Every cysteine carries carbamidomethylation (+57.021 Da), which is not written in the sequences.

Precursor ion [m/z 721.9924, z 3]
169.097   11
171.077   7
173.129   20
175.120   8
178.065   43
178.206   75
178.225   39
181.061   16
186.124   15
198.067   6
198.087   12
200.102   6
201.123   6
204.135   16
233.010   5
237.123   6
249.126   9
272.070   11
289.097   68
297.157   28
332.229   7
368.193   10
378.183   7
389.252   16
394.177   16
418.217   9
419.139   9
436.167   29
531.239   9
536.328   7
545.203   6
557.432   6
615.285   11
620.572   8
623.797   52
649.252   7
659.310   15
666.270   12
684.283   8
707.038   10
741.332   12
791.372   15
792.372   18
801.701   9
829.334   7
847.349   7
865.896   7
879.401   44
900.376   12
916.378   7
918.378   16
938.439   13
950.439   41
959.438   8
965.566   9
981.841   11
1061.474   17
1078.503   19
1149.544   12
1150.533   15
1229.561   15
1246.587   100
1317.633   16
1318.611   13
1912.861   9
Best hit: CQFFTYAPAQASCNEGKGK
Reliability: 0.99
Formula: C93H138N26O30S2
Matched intensity: 62%
Bonds covered: 14 of 18
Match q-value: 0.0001
Neutral mass: 2162.955 Da
Labelled peaks:
mz,ion
169.097,AP internal
186.124,y2-H2O
200.102,AQ internal
204.135,y2
249.126,FT internal
272.070,b2-NH3
289.097,b2
297.157,PAQ internal
332.229,y3
368.193,APAQ internal
389.252,y4
419.139,b3-NH3
436.167,b3
531.239,y10-NH3(2+)
615.285,y12-NH3(2+)
623.797,y12(2+)
659.310,y13(2+)
666.270,b5-H2O
684.283,b5
791.372,y15(2+)
792.372,y7
829.334,b6-H2O
847.349,b6
879.401,y8
900.376,b7-H2O
918.378,b7
938.439,y17(2+)
950.439,y9
1061.474,y10-NH3
1078.503,y10
1149.544,y11
1229.561,y12-NH3
1246.587,y12
1317.633,y13

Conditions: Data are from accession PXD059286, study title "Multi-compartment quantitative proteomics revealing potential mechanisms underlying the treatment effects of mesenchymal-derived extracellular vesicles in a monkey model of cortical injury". Sample species: Macaca mulatta. Sample conditions: material: depleted plasma; health: cortical injury of primary motor cortex; time: 14 days after injury (before second infusion). Proteins were subjected to digestion with trypsin. Fragmentation by HCD; spectra measured on Orbitrap Fusion Lumos.